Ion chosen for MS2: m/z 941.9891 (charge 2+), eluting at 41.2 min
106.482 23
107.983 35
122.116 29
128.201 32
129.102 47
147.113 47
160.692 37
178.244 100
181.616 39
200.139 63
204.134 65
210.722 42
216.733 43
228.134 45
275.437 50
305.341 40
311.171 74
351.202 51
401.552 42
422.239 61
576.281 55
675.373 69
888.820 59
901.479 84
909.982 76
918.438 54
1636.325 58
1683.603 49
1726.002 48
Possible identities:
1. LREIYPEM[+15.9949]SVLNAFGK (fairly confident)
Modifications: oxidation on M8
Formula: C85H135N21O25S
Monoisotopic mass: 1881.9659 Da
Intensity explained: 23%
Bonds covered: 5 of 15
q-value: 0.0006
Source protein: Cell division protein FtsZ (ftsZ, A0A1P8JI24)
Position in protein: 175-190
Taxon: Prevotella intermedia
Peak assignments:
- y1-H2O, 129.102
- y1, 147.113
- y2, 204.134
- y3, 351.202
- y4, 422.239
- b7, 901.479

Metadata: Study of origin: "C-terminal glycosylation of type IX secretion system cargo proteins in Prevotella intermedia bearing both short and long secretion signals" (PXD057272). The sample was obtained from Prevotella intermedia ATCC 25611 = DSM 20706. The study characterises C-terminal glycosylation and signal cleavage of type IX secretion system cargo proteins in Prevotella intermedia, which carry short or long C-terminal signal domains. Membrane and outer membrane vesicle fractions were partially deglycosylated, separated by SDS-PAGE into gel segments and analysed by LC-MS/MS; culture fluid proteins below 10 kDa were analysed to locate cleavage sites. Sample conditions: strain: ATCC 25611; medium: brain-heart infusion and tryptic soy broth with hemin, vitamin K and cysteine; time: 24 h growth. Cleavage enzyme: trypsin. The instrument used was Orbitrap Fusion Lumos.